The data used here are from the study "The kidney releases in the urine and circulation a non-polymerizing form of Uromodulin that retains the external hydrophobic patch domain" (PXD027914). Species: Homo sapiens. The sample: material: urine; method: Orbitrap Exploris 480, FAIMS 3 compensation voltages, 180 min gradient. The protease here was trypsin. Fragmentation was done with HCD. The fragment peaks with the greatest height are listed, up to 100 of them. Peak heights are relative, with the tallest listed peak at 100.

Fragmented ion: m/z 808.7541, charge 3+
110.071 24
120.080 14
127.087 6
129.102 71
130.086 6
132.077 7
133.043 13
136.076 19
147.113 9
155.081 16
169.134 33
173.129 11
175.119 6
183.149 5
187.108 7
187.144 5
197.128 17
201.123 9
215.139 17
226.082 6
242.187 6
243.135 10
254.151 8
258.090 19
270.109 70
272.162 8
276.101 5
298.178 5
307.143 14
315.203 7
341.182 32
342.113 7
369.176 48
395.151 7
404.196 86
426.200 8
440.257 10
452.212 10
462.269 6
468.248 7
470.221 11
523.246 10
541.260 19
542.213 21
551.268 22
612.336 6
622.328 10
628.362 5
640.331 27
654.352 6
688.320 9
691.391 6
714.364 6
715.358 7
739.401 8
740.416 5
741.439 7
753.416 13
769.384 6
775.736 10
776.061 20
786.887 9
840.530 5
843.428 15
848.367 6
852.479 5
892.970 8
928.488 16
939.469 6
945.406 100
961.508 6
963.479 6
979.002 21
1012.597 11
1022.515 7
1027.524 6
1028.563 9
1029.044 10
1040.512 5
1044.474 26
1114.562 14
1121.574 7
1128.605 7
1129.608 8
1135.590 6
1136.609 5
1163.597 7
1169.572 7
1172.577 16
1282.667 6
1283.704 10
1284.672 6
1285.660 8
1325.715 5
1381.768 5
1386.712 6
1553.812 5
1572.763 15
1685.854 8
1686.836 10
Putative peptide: VPGN[Deamidated]VTAVLGETLKVPC[Carbamidomethyl]HFPC[Carbamidomethyl]K
Confidence: 99%
PTMs: deamidation on N4, carbamidomethylation on C17 and carbamidomethylation on C21 | Molecular formula: C108H174N28O31S2 | Theoretical neutral mass: 2423.2341 Da | Mass error: +2.6 ppm | Matched intensity: 70% | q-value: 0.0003 | From protein: Polymeric immunoglobulin receptor (PIGR, P01833) | Residues: 466-487 | Taxon: Homo sapiens | Measured neutral mass: 2423.240 Da | Order taken from the database: V1-P2, G10-E11
Matched peaks:
mz,ion
147.11,y1
307.14,y2
404.20,y3
551.27,y4
688.32,y5
848.37,y6
945.41,y7
1044.47,y8
1172.58,y9
1285.66,y10
1386.71,y11
1572.76,y13
786.89,y13++
1685.85,y14
843.43,y14++
892.97,y15++
928.49,y16++
979.00,y17++
1114.56,y20++
197.13,b2
254.15,b3
369.18,b4
468.25,b5
640.33,b7
739.40,b8
852.48,b9
740.42,b15++
129.10,y1-H2O
130.09,y1-NH3
622.33,b7-H2O
1121.57,b12-H2O
169.13,a2
341.18,a4
612.34,a7
127.09,internal PG-CO
155.08,internal PG
173.13,internal VT-CO
187.14,internal TL-CO
201.12,internal VT
215.14,internal TL
242.19,internal LK
258.09,internal PC[Carbamidomethyl]
270.11,internal PGN[Deamidated]
272.16,internal VTA
395.15,internal PC[Carbamidomethyl]H
541.26,internal PGN[Deamidated]VTA
110.07,imm. H
120.08,imm. F
133.04,imm. C(cam)